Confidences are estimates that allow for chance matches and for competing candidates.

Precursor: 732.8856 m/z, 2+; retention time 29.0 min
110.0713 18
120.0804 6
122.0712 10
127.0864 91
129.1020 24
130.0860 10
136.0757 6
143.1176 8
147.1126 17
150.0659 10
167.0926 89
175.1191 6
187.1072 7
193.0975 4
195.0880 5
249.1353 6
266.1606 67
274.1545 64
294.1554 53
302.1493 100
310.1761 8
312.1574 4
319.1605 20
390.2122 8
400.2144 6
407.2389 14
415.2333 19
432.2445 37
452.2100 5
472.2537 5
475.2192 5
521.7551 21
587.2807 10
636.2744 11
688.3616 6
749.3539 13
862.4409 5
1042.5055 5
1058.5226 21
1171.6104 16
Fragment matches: 147.1126: y1 +K, 310.1761: y2 +Y, 1058.5226: y9, 1171.6104: y10 +L, 294.1554: b2 +H(cam)V, 407.2389: b3 +L, 400.2144: b7++, 1042.5055: b9 +QD, 521.7551: b9++, 129.1020: y1-H2O, 130.0860: y1-NH3, 167.0926: a1, 266.1606: a2, 636.2744: int(PSHAQD), 110.0713: imm(H), 136.0757: imm(Y)
Proposed peptide: H(cam)VLPSHAQDIYK
Confidence in the match: uncertain, 60%
Other candidates: (cam)-HVLPSHAQDIYK (outside chance, 25%)
The site of the modification is ambiguous.
Protein match: Putative cation transport regulator ChaB (chaB, P0AE65); Protein's organism: Escherichia coli

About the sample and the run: Biological source: Escherichia coli. The sample was digested using trypsin. MS instrument: Q Exactive | fragmentation: HCD.